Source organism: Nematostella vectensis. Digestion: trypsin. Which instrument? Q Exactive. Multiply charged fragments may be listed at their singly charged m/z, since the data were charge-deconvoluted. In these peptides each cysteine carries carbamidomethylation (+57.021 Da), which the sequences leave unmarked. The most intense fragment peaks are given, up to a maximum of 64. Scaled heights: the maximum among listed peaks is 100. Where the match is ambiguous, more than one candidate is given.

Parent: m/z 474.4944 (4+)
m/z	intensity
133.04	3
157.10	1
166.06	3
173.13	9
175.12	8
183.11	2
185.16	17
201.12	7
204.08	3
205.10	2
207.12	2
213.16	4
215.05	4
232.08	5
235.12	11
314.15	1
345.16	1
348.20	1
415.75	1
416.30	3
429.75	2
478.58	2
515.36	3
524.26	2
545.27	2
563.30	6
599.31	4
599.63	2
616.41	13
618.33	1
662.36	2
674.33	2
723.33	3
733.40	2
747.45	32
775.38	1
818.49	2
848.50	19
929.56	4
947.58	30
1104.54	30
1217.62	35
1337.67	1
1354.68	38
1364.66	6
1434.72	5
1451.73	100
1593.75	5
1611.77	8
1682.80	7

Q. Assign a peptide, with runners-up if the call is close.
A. VIACPHLGASTEEAQRR
Est. probability: 0.99

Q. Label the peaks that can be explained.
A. [(1451.73, "y13"), (1354.68, "y12"), (1217.62, "y11"), (1104.54, "y10"), (185.16, "a2"), (235.12, "internal-PH"), (1611.77, "y14"), (175.12, "y1"), (1682.80, "y15"), (563.30, "internal-PHLGAS"), (1434.72, "y13-NH3"), (1593.75, "y14-H2O"), (232.08, "internal-AC"), (213.16, "b2"), (133.04, "C(cam) immonium"), (204.08, "internal-AC-CO"), (207.12, "internal-PH-CO"), (545.27, "b11-H2O 2+"), (524.26, "y9 2+"), (1337.67, "y12-NH3"), (345.16, "internal-IAC"), (348.20, "internal-PHL")]